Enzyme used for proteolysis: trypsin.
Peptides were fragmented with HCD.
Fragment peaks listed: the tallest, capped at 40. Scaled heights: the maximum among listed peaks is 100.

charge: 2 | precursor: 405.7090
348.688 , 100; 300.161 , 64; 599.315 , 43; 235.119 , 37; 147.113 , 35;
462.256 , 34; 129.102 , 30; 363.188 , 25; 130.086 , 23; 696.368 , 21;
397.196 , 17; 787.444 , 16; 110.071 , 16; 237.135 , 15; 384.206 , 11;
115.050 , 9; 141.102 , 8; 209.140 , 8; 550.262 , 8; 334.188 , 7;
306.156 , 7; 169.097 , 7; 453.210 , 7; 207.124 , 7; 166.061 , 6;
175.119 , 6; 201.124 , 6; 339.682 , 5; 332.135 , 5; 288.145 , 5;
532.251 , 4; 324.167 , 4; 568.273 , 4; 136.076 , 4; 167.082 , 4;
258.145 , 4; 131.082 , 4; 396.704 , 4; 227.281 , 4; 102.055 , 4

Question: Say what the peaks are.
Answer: y6++ 348.688 | y5++ 300.161 | y5 599.315 | int PH 235.119 | y1 147.113 | y4 462.256 | y1-H2O 129.102 | y3 363.188 | y1-NH3 130.086 | y6 696.368 | prec-NH3++ 397.196 | Imm-H 110.071 | int HV 237.135 | b1 115.050 | int HV-CO 209.140 | int PHVSE 550.262 | int PHV 334.188 | int HVS-H2O 306.156 | int HVSE 453.210 | int PH-CO 207.124 | y6-H2O++ 339.682 | int HVS 324.167 | y2-H2O 258.145 | prec-H2O++ 396.704 | Imm-E 102.055

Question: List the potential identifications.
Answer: (+43.01)-APHVSEK
Posterior probability: 0.85

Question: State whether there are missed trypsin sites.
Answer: None were missed.

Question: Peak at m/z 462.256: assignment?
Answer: m/z 462.256 corresponds to y4, i.e. the last 4 residues (VSEK), charge 1+.

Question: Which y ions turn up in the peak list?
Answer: y1, y3, y4, y5 and y6.